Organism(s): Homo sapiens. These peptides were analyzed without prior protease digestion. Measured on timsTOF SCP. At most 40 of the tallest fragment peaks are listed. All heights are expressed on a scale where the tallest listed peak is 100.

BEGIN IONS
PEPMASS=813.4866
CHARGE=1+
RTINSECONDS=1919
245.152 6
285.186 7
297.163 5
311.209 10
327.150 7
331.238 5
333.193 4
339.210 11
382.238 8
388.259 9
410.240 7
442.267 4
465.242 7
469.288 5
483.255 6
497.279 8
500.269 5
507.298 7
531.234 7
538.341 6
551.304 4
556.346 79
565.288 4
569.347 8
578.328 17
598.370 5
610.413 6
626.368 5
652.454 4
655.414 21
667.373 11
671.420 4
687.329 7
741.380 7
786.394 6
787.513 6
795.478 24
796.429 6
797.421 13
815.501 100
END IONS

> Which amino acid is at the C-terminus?
K (lysine).

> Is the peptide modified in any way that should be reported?
Negative.

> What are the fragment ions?
y3 +IAK	331.238
y4 +G	388.259
y6 +PA	556.346
y7 +V	655.414
b6	483.255
b8 +IA	667.373
y5-NH3	442.267
b6-H2O	465.242
b7-H2O	578.328
parent-H2O	795.478
PAGIA internal	410.240

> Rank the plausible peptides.
ASVPAGIAK - 95%

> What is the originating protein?
Matrix-remodeling-associated protein 5 (MXRA5, Q9NR99), residues 47 to 55.